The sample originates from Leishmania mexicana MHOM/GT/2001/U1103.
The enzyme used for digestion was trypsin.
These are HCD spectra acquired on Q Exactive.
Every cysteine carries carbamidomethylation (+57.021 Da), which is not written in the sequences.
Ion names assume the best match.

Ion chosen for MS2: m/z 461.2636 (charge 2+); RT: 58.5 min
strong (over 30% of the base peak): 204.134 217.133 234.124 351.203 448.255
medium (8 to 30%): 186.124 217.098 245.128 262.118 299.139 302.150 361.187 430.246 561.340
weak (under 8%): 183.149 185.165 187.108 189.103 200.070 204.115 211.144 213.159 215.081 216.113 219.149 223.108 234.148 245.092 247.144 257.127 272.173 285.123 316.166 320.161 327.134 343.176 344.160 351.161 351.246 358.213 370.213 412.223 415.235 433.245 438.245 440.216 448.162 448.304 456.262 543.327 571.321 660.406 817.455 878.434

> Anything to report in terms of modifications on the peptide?
No reportable modification.

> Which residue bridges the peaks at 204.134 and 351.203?
The spacing comes out at 147.069. That corresponds to phenylalanine (F), residue mass 147.068.

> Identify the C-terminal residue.
K, lysine.

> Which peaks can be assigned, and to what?
448.255 y4, 234.124 a2, 204.134 y2, 351.203 y3, 217.133 internal PF-CO, 302.150 internal PFG, 561.340 y5, 361.187 b3, 245.128 internal PF, 186.124 y2-H2O, 262.118 b2, 430.246 y4-H2O, 219.149 internal FV-CO, 211.144 internal IP, 245.092 b2-NH3, 183.149 internal IP-CO, 571.321 b5, 185.165 internal VI-CO, 543.327 a5, 247.144 internal FV, 343.176 b3-H2O, 187.108 y2-NH3, 213.159 internal VI, 344.160 b3-NH3, 456.262 b4-H2O, 660.406 y6, 415.235 internal IPFG, 358.213 internal IPF

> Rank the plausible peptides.
NFVIPFGK (secure, 99%)

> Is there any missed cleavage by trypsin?
Missed sites: 0.